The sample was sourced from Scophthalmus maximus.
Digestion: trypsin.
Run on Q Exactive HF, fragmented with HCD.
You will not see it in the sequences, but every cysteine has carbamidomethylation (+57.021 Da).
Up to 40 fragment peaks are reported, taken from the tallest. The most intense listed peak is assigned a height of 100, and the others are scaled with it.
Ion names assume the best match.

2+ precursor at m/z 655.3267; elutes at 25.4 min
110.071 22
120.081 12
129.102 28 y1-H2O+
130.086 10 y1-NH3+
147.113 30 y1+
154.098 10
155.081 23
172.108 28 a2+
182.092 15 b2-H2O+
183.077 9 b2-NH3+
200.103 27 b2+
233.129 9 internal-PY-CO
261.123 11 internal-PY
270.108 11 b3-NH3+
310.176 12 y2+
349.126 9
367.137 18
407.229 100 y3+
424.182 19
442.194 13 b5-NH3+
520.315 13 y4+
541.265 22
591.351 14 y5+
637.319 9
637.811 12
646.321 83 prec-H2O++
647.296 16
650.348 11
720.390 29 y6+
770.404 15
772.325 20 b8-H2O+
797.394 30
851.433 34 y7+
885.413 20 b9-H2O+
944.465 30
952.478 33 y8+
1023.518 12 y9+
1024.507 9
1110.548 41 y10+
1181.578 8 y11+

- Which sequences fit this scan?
  QASATMEALPYK, very strong

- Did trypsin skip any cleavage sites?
  Missed cleavages: none.

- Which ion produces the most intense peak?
  Peak m/z 407.229 -> y3+: the last 3 residues (PYK), charge 1+.

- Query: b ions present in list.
  b2.